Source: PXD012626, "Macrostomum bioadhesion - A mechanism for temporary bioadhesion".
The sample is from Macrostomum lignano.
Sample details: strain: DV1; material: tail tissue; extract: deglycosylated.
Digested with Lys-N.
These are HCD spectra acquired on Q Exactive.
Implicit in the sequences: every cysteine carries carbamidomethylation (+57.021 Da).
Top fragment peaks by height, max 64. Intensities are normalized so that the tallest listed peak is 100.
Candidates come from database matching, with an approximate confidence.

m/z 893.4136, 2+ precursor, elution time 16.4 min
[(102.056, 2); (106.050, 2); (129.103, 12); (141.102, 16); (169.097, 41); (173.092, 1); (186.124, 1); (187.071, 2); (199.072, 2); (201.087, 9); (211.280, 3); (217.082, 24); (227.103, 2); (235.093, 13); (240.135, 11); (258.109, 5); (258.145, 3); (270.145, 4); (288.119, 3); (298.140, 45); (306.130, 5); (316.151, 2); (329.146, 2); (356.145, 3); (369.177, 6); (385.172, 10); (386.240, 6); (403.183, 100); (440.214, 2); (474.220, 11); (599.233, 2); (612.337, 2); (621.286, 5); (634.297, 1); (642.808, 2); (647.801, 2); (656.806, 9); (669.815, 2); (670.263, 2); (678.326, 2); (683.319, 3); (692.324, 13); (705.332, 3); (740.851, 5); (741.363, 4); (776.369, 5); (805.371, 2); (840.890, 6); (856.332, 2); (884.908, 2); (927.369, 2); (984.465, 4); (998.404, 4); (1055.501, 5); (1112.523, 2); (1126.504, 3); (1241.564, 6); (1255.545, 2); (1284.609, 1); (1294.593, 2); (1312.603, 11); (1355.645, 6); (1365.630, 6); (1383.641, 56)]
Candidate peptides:
  KEKPEEGGEAGEAAPAES 0.99
Modifications: none; Calculated monoisotopic mass: 1784.8065 Da; Matched intensity: 89%; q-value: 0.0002; Observed mass: 1784.813 Da; Residues whose order the peaks leave open: K1-E2, P4-E5, E6-E9
Peak assignments:
[(102.056, 2) <Imm-E>; (106.050, 2) <y1>; (129.103, 12) <none>; (141.102, 16) <int. AP-CO>; (169.097, 41) <int. AP>; (173.092, 1) <int. EA-CO>; (186.124, 1) <none>; (187.071, 2) <int. EG>; (199.072, 2) <none>; (201.087, 9) <int. EA>; (211.280, 3) <none>; (217.082, 24) <y2-H2O>; (227.103, 2) <int. PE>; (235.093, 13) <y2>; (240.135, 11) <b2-H2O>; (258.109, 5) <int. GEA>; (258.145, 3) <b2>; (270.145, 4) <none>; (288.119, 3) <y3-H2O>; (298.140, 45) <int. PAE>; (306.130, 5) <y3>; (316.151, 2) <none>; (329.146, 2) <int. AGEA>; (356.145, 3) <int. PEE>; (369.177, 6) <int. EAAP>; (385.172, 10) <y4-H2O>; (386.240, 6) <b3>; (403.183, 100) <y4>; (440.214, 2) <none>; (474.220, 11) <y5>; (599.233, 2) <int. PEEGGE>; (612.337, 2) <b5>; (621.286, 5) <b12++>; (634.297, 1) <none>; (642.808, 2) <none>; (647.801, 2) <b13-H2O++>; (656.806, 9) <b13++>; (669.815, 2) <none>; (670.263, 2) <none>; (678.326, 2) <none>; (683.319, 3) <b14-H2O++>; (692.324, 13) <b14++>; (705.332, 3) <none>; (740.851, 5) <b15++>; (741.363, 4) <none>; (776.369, 5) <b16++>; (805.371, 2) <none>; (840.890, 6) <b17++>; (856.332, 2) <none>; (884.908, 2) <none>; (927.369, 2) <none>; (984.465, 4) <b9>; (998.404, 4) <none>; (1055.501, 5) <b10>; (1112.523, 2) <b11>; (1126.504, 3) <none>; (1241.564, 6) <b12>; (1255.545, 2) <none>; (1284.609, 1) <a13>; (1294.593, 2) <b13-H2O>; (1312.603, 11) <b13>; (1355.645, 6) <a14>; (1365.630, 6) <b14-H2O>; (1383.641, 56) <b14>]